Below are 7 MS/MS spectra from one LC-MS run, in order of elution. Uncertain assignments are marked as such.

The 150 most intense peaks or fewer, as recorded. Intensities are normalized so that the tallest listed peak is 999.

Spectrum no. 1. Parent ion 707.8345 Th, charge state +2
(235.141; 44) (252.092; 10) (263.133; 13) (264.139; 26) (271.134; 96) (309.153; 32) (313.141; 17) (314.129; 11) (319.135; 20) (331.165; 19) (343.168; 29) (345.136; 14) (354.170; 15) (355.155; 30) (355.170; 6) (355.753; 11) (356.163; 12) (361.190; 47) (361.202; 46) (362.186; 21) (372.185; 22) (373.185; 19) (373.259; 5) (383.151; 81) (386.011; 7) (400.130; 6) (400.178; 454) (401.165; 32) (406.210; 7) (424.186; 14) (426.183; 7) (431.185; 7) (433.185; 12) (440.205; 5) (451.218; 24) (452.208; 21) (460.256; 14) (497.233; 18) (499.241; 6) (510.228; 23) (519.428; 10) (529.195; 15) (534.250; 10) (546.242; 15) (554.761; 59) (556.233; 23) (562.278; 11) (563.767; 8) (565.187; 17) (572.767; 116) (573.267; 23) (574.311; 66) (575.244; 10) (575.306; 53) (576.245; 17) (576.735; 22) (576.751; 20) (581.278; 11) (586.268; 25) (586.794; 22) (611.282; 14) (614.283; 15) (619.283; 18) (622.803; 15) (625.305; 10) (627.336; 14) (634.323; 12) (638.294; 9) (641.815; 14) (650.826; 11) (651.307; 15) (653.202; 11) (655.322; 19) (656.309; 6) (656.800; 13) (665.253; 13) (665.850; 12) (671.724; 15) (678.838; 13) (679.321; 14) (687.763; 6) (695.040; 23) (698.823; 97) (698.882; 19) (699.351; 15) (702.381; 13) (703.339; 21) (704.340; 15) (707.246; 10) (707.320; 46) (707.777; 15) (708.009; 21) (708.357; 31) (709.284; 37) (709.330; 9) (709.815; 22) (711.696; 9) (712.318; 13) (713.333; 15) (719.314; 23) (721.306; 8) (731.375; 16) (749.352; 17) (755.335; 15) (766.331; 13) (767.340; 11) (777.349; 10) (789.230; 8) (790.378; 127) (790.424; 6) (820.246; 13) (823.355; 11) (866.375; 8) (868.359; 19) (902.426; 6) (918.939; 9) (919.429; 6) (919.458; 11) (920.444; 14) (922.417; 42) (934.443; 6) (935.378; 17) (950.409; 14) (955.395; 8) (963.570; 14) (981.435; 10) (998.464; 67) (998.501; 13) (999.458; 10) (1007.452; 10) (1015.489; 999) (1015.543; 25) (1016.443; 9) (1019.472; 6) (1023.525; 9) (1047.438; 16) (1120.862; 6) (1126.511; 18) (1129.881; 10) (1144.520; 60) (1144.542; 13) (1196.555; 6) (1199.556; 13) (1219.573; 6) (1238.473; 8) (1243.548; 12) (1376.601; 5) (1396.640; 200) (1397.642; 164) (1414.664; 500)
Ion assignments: [(1015.489, "y8"), (1414.664, "precursor"), (400.178, "b4"), (790.378, "y6"), (572.767, "y9^2"), (698.823, "precursor-H2O^2"), (271.134, "b3"), (998.464, "y8-NH3"), (574.311, "y4"), (361.202, "y2"), (451.218, "y7-NH3^2"), (556.233, "int(PQSEN)"), (573.267, "y9^2+i"), (372.185, "a4"), (703.339, "y5"), (1126.511, "y9-H2O"), (497.233, "b5"), (704.340, "y5+i"), (345.136, "int(QSE)"), (460.256, "y3"), (641.815, "y11-H2O^2"), (712.318, "b7"), (1144.542, "y9"), (650.826, "y11^2"), (823.355, "b8-H2O"), (999.458, "y8-NH3+i"), (563.767, "y9-H2O^2"), (955.395, "b9"), (499.241, "y8-H2O^2")]
First choice: [Carbamidomethyl]-GGVEPQSENVWR
Estimated probability: 65%
Competing matches: something unlisted (35%)

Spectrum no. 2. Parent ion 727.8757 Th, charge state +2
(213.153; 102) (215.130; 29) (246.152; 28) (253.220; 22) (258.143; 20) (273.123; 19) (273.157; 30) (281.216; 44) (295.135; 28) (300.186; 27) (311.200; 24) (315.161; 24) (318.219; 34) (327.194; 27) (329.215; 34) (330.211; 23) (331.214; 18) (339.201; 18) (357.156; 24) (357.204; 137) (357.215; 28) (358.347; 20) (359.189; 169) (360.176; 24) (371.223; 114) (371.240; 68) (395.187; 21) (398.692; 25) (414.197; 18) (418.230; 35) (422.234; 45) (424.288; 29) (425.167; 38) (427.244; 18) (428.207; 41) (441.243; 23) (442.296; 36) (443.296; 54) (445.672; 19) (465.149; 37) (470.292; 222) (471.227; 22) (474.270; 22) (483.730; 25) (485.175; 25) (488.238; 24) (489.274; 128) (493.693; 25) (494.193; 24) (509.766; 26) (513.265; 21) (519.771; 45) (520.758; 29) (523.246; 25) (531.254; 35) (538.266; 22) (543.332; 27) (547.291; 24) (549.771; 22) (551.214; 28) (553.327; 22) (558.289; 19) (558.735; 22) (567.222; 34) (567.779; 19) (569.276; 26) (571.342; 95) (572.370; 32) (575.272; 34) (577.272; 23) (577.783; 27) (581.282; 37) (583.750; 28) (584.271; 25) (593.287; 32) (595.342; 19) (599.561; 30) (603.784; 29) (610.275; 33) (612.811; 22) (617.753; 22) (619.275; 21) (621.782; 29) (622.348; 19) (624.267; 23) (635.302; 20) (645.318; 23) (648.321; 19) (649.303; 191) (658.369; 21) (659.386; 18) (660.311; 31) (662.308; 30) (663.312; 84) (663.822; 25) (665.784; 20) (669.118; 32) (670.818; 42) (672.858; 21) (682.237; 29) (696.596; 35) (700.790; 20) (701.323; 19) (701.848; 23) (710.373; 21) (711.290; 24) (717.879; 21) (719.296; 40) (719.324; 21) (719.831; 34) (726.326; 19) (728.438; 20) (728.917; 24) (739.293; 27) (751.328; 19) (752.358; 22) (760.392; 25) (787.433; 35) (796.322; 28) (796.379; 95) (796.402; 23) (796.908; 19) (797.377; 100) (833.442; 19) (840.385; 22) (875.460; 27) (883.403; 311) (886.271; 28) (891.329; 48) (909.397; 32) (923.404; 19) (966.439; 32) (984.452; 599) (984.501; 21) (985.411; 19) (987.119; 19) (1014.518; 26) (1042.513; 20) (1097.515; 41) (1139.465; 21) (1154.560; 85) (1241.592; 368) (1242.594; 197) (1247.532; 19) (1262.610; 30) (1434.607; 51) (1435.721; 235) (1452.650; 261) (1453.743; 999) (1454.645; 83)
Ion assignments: [(1453.743, "precursor"), (984.452, "y9"), (1241.592, "y12"), (883.403, "y8"), (470.292, "b5"), (1242.594, "y12+i"), (649.303, "y6"), (359.189, "int(SGIT)"), (489.274, "y5"), (797.377, "y7+i"), (571.342, "b6"), (796.379, "y7"), (1154.560, "y11"), (1097.515, "y10"), (787.433, "b8-H2O"), (329.215, "a4"), (966.439, "y9-H2O"), (662.308, "y13-NH3^2"), (246.152, "y2"), (357.215, "b4"), (300.186, "b3"), (577.783, "y11^2"), (569.276, "y11-NH3^2"), (398.692, "y7^2"), (483.730, "y9-H2O^2"), (553.327, "b6-H2O"), (658.369, "b7"), (258.143, "int(SGI)"), (339.201, "b4-H2O")]
First choice: LVSGITSFC[Carbamidomethyl]ATAAR via the M+1 peak
Estimated probability: 99%

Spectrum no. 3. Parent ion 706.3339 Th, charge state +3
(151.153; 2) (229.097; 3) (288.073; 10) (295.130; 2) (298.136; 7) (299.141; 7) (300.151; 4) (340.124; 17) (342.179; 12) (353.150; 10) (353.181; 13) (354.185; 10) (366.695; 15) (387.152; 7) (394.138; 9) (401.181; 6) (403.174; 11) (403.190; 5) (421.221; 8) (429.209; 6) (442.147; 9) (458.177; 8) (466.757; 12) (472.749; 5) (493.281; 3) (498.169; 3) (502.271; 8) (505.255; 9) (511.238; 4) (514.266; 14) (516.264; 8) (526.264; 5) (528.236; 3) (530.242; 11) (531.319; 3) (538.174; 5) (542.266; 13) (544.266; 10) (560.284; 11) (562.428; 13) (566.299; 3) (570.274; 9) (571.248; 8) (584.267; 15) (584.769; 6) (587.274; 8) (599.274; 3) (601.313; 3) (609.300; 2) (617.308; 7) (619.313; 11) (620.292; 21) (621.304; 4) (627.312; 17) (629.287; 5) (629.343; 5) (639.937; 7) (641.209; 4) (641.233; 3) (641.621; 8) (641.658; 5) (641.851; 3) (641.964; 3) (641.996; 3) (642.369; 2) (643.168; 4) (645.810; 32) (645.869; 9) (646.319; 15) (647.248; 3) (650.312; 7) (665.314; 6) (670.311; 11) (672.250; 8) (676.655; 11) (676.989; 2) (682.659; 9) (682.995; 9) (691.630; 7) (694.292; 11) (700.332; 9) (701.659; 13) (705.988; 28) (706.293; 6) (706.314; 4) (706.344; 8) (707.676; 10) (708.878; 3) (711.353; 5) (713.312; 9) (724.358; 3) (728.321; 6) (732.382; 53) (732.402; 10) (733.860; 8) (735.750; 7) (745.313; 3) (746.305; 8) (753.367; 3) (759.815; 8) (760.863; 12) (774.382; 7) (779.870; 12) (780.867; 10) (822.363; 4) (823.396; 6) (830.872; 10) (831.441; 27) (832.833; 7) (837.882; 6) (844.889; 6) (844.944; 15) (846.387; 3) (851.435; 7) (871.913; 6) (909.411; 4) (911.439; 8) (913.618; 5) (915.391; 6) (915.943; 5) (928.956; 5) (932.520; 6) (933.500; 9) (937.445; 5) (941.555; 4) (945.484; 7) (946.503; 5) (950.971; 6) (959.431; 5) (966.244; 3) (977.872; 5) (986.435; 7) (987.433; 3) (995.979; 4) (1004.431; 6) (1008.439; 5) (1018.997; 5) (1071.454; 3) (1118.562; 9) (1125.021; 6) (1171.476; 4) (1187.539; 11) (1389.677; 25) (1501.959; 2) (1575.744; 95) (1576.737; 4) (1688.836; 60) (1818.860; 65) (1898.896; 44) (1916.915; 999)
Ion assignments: [(1916.915, "y18"), (1575.744, "y15"), (1688.836, "y16"), (732.382, "y6"), (1898.896, "y18-H2O"), (645.810, "y12^2"), (831.441, "y7"), (1389.677, "y13"), (627.312, "int(PMLGEV)"), (366.695, "y6^2"), (514.266, "a5"), (542.266, "b5"), (466.757, "y8^2"), (779.870, "y15-NH3^2"), (619.313, "y5"), (700.332, "precursor-H2O^3"), (682.659, "y19^3"), (505.255, "y4"), (682.995, "y19^3+i"), (1118.562, "y10"), (502.271, "y9^2"), (298.136, "b3"), (617.308, "y11^2"), (387.152, "int(VGDD)"), (728.321, "b7"), (932.520, "y8"), (1576.737, "y15+i"), (599.274, "b6")]
First choice: AEPMLGEVGDDATVINDDKK
Estimated probability: 90%

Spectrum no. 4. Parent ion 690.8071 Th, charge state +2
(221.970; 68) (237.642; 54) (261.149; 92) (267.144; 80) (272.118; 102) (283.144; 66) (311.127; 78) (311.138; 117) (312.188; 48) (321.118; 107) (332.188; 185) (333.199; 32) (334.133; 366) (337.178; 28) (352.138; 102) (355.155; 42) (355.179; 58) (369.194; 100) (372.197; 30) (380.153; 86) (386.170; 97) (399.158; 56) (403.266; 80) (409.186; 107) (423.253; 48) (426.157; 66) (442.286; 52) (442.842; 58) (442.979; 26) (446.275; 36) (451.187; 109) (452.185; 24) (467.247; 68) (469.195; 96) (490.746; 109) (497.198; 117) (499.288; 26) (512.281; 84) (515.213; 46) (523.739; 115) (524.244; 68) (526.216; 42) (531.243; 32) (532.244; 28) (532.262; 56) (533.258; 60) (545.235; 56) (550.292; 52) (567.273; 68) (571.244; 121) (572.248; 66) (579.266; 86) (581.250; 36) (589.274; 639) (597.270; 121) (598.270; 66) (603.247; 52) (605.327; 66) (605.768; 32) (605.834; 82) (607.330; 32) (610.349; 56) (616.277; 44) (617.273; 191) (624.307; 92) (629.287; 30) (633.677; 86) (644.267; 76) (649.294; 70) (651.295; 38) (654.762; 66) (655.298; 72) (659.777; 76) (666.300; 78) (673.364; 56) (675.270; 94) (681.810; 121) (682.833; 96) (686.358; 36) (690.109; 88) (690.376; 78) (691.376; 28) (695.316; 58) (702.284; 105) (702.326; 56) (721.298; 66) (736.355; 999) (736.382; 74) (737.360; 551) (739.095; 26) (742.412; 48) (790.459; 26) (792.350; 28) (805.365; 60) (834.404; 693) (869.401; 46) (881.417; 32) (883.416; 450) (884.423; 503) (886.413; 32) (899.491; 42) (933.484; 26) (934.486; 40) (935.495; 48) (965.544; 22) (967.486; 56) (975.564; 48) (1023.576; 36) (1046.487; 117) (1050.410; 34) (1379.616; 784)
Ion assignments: [(736.355, "y6"), (589.274, "y5"), (737.360, "y6+i"), (884.423, "y7+i"), (883.416, "y7"), (334.133, "b3"), (597.270, "y9^2"), (681.810, "precursor-NH3^2"), (497.198, "b4"), (1046.487, "y8"), (523.739, "y8^2"), (369.194, "y3"), (644.267, "b5"), (524.244, "y8^2+i"), (532.262, "y4"), (603.247, "b10^2"), (1050.410, "b9-H2O")]
First choice: ADFYFFGYGHR via the M+1 peak
Estimated probability: 99%

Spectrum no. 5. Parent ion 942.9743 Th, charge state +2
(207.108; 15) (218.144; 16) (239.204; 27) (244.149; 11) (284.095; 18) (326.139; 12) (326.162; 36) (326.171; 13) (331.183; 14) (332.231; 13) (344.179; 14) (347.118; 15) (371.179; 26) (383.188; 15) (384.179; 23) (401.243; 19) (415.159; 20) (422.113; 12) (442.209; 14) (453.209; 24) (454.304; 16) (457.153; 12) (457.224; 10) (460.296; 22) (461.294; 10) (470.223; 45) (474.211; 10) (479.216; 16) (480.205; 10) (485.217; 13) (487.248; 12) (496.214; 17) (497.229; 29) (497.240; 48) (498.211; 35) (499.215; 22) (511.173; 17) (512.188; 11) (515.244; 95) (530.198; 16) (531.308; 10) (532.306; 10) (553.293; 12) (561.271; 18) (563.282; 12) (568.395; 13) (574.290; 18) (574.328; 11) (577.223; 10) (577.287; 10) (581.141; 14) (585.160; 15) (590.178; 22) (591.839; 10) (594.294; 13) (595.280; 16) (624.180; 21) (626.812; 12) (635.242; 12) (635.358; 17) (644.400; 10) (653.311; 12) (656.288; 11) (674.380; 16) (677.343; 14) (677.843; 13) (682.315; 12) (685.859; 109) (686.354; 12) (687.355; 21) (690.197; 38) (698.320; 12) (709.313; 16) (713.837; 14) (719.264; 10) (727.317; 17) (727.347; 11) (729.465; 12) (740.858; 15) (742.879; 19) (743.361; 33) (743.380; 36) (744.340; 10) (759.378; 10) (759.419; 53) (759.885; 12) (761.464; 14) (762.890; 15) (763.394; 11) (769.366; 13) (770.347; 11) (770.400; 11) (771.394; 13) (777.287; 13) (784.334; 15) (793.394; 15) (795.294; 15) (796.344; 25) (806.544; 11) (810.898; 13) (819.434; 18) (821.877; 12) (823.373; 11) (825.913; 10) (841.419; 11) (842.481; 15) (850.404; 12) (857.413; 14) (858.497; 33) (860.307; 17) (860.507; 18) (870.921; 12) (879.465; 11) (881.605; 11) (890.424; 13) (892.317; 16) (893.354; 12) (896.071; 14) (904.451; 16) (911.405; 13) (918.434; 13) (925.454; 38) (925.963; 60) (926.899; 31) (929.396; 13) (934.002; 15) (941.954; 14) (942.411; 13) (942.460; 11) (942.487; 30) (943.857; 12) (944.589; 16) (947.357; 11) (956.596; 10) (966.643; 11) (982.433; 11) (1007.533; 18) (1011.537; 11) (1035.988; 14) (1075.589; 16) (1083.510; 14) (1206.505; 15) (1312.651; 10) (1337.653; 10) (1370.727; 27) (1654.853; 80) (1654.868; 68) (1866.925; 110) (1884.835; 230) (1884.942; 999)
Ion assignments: [(1884.942, "precursor"), (685.859, "y13^2"), (515.244, "b5"), (1654.868, "y16"), (759.419, "y7"), (497.240, "b5-H2O"), (498.211, "b5-NH3"), (858.497, "y8"), (1370.727, "y13"), (796.344, "b8-NH3"), (499.215, "b5-NH3+i"), (742.879, "y14^2"), (819.434, "y16-NH3^2"), (709.313, "b7-NH3"), (595.280, "b6-NH3"), (383.188, "b4-H2O"), (762.890, "y15-NH3^2"), (677.343, "y13-NH3^2"), (344.179, "b3"), (326.171, "b3-H2O"), (594.294, "b6-H2O"), (677.843, "y13-NH3^2+i"), (771.394, "y15^2"), (487.248, "a5"), (763.394, "y15-NH3^2+i"), (531.308, "y5"), (644.400, "y6")]
First choice: ETLGNPNSDVVDIEAIAK
Estimated probability: 45%
Competing matches: ETLGNPNSDVVDIEALAK (45%)
I/L variants: identical fragment masses.

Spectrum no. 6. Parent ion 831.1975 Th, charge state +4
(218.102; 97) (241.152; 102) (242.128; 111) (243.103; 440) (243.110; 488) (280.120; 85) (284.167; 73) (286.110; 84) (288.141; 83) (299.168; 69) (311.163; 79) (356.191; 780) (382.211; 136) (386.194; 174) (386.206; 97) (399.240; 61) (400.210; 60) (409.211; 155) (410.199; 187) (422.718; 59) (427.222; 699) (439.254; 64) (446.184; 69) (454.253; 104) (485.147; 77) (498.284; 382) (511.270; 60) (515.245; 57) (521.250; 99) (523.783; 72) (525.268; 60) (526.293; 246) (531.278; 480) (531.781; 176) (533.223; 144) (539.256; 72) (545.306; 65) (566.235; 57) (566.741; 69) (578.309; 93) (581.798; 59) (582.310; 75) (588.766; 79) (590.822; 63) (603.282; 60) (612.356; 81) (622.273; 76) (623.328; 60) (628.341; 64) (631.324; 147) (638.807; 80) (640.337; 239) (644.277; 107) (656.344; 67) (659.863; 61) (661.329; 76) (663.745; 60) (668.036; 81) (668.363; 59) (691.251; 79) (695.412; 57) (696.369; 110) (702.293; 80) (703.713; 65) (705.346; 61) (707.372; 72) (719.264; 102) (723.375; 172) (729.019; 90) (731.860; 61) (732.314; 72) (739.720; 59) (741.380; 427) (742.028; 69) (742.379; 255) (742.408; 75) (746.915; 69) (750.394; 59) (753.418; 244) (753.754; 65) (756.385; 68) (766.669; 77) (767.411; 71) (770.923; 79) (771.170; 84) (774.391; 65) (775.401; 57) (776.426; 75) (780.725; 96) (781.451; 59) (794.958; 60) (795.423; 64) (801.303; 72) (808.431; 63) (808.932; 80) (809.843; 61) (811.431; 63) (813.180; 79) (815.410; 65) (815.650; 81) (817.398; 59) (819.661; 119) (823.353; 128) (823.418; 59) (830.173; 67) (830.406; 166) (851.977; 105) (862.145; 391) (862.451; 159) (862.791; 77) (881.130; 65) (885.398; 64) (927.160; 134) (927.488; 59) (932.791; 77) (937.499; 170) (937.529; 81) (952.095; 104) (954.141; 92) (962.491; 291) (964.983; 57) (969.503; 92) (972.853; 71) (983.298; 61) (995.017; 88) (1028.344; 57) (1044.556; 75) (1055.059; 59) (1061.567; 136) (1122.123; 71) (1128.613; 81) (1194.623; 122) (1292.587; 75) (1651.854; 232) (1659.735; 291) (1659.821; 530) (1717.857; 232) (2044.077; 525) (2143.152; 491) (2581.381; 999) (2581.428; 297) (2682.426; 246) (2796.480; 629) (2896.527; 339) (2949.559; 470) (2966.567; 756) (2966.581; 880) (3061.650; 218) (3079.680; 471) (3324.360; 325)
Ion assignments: [(2581.381, "y23"), (2966.581, "y27"), (356.191, "b3"), (427.222, "b4"), (2796.480, "y25"), (2044.077, "y18"), (2143.152, "y19"), (243.110, "b2"), (531.278, "y9^2"), (3079.680, "y28"), (2949.559, "y27-NH3"), (741.380, "b7"), (962.491, "y8"), (742.379, "b7+i"), (526.293, "b5"), (2682.426, "y24"), (640.337, "b6"), (1717.857, "y15"), (3061.650, "y28-H2O"), (410.199, "b4-NH3"), (531.781, "y9^2+i"), (723.375, "b7-H2O"), (937.499, "b9"), (409.211, "b4-H2O"), (1061.567, "y9"), (696.369, "y12^2"), (1128.613, "y20^2"), (661.329, "y5"), (1044.556, "y9-NH3"), (284.167, "y2"), (1122.123, "b21-H2O^2"), (756.385, "y6-H2O"), (439.254, "int(PVEI)"), (623.328, "y11-H2O^2"), (422.718, "y7-NH3^2"), (581.798, "y10^2")]
First choice: [Carbamidomethyl]-GQLAVNTPVEIVGIRPTQQTTVTSIETFHK
Estimated probability: 75%
Competing matches: something unlisted (25%)

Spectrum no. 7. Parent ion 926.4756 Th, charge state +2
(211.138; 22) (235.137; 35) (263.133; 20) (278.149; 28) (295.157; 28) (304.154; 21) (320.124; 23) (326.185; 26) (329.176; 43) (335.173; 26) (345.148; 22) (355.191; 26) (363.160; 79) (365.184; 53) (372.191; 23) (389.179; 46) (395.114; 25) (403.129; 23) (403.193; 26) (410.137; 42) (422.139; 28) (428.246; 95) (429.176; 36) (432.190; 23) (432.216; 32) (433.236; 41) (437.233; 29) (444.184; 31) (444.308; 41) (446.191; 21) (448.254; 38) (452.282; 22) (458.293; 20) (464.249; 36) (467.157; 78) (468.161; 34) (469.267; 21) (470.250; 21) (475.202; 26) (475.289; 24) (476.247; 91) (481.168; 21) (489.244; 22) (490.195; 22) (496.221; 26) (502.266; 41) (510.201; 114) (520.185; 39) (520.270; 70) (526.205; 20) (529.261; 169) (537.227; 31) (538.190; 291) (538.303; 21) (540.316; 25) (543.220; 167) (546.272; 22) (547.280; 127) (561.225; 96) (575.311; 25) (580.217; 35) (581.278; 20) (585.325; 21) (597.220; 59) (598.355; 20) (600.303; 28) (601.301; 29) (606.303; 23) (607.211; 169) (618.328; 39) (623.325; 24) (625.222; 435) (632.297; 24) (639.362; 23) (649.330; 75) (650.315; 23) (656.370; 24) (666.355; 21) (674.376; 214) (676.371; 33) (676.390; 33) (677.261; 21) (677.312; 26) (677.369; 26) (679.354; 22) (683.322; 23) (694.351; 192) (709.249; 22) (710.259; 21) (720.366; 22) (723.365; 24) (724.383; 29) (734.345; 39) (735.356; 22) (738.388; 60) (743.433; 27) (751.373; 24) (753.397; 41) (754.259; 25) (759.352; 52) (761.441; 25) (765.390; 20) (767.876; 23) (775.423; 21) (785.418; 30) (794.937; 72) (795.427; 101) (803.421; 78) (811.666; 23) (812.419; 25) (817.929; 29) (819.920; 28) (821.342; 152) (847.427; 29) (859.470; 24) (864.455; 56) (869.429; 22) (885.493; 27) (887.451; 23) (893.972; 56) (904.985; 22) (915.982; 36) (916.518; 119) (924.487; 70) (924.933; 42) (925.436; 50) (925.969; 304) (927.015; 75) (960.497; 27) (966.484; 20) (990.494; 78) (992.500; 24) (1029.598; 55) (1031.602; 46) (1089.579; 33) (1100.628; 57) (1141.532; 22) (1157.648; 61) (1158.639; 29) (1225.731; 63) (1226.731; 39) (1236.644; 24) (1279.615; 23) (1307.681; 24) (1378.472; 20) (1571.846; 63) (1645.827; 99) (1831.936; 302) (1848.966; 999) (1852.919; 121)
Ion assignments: [(625.222, "b6"), (538.190, "b5"), (674.376, "y6"), (607.211, "b6-H2O"), (821.342, "b8"), (916.518, "y8"), (1645.827, "y15"), (561.225, "b6-CH4SO"), (467.157, "b4"), (803.421, "y7"), (1225.731, "y11"), (1029.598, "y9"), (365.184, "y3"), (410.137, "int(FM[Oxidation]D)"), (520.185, "b5-H2O"), (1226.731, "y11+i"), (464.249, "y4"), (468.161, "b4+i"), (785.418, "y7-H2O"), (278.149, "y2"), (656.370, "y6-H2O"), (481.168, "int(FM[Oxidation]DA)")]
First choice: GFM[Oxidation]DASPVLLEPIVSMK via the M+2 peak
Estimated probability: 99%

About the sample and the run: Enzyme used for proteolysis: trypsin.